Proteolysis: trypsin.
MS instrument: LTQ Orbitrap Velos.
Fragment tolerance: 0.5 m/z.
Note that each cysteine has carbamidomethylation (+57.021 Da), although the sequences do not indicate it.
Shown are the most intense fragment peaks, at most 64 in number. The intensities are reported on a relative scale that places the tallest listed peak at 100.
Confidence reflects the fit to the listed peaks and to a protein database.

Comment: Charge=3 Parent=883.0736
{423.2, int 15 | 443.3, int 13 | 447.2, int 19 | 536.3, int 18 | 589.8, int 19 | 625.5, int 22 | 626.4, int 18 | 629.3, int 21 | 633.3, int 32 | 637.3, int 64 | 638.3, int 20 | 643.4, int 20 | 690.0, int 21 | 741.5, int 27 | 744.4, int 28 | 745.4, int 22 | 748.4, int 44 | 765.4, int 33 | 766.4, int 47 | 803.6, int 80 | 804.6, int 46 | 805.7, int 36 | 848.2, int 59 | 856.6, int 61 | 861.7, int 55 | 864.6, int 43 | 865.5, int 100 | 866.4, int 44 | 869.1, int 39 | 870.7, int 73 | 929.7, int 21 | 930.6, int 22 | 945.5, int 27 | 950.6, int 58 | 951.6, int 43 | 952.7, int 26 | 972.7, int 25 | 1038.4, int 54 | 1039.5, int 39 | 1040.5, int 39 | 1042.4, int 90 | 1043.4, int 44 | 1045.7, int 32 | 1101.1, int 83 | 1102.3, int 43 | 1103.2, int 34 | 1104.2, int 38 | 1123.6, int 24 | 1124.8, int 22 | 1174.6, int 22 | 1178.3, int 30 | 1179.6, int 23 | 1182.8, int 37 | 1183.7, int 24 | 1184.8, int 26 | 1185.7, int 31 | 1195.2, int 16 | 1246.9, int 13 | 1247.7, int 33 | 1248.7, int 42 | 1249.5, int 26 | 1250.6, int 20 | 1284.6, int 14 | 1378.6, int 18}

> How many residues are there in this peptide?
21 amino acid residues.

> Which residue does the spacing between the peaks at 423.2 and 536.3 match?
A gap of 113.1 fits leucine or isoleucine (L/I), residue mass 113.1.

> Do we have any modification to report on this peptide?
Yes. On the peptide: a heavy SILAC label on K21.

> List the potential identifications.
CVYITPMEALAEQVYMDWYEK(+8.01)
Certainty: almost certain, 99%

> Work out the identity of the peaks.
447.2 is y3 | 633.3 is y4 | 748.4 is y5 | 1042.4 is y7 | 423.2 is b3 | 536.3 is b4 | 637.3 is b5 | 865.5 is b7 | 589.8 is b10^2 | 625.5 is b11^2 | 1378.6 is b12 | 690.0 is b12^2 | 803.6 is b14^2 | 950.6 is b16^2 | 1101.1 is b18^2 | 1182.8 is b19^2 | 1246.9 is b20^2 | 638.3 is b5 M+1 | 866.4 is b7 M+1 | 1043.4 is y7 M+1